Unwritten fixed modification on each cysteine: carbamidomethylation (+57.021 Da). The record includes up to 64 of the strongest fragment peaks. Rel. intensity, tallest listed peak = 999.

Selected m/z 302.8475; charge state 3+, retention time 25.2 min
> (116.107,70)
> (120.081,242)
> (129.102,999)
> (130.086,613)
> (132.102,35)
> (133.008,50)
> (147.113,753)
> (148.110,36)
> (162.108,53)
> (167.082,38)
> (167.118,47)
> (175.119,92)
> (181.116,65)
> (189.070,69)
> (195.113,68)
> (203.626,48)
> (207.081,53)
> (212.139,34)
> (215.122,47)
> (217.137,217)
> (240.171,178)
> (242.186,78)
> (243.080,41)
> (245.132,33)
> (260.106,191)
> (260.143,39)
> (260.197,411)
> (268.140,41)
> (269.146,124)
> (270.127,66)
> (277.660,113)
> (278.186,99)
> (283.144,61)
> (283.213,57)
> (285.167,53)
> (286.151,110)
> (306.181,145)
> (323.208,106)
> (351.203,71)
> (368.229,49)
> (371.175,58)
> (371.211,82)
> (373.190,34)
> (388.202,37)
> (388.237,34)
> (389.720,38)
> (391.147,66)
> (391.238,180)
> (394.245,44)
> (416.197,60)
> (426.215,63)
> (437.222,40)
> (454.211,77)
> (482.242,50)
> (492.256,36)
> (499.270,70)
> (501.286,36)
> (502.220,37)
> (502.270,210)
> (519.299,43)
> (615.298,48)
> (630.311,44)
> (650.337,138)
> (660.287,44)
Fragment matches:
  147.11 y1+ +K
  260.20 y2+ +L
  391.24 y3+ +M
  519.30 y4+ +Q
  650.34 y5+ +M
  389.72 y6++ +K
  129.10 b2++ +KK
  388.24 b3+ +M
  130.09 y1-NH3+
  242.19 y2-H2O+
  501.29 y4-H2O+
  502.27 y4-NH3+
  240.17 b2-NH3+
  371.21 b3-NH3+
  499.27 b4-NH3+
  630.31 b5-NH3+
  217.14 internal ML-CO
  245.13 internal ML
  260.11 internal MQ
  260.14 internal KM
  373.19 internal QML
  388.20 internal KMQ
  391.15 internal MQM
Matches: {"KKMQMLK": 0.99}
PTMs: none
Matched intensity: 62%
Neutral mass: 905.521 Da
Residues the ladder does not order: none

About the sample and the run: Sample organism: Homo sapiens. The sample: clinical group: histologically normal; time: adult; material: rectum; extract: basic reversed-phase peptide fractionation; method: basic reversed-phase fractionation, LTQ Orbitrap Elite; fraction: 06. The enzyme used for digestion was trypsin. Fragmentation method: HCD.